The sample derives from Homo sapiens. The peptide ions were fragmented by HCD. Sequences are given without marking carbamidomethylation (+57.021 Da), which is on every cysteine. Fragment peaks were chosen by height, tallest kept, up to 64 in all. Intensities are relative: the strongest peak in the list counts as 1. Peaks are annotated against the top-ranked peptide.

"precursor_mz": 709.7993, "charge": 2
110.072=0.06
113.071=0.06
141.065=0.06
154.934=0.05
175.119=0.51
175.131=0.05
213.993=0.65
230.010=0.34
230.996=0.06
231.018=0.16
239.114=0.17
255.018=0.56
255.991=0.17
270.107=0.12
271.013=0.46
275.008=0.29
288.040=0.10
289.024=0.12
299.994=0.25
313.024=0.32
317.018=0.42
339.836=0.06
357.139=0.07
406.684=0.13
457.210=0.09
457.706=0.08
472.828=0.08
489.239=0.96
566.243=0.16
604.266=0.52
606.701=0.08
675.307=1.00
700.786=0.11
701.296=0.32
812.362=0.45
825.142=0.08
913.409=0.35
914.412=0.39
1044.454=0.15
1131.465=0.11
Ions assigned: imm. H 110.072 | b2-H2O 141.065 | y1 175.119 | int TH 239.114 | b3-H2O 270.107 | b4-H2O 357.139 | y7++ 406.684 | y8++ 457.210 | y4 489.239 | y10++ 566.243 | y5 604.266 | y6 675.307 | precursor-H2O++ 700.786 | y7 812.362 | y8 913.409 | y8 isotope 914.412 | y9 1044.454
Best hit: GTESMTHADAQDR (99%)
PTMs: none
Molecular formula: C54H87N19O24S
Theoretical neutral mass: 1417.5892 Da
Precursor error: -3.6 ppm
Bond coverage: 8 of 12
Precursor neutral mass: 1417.584 Da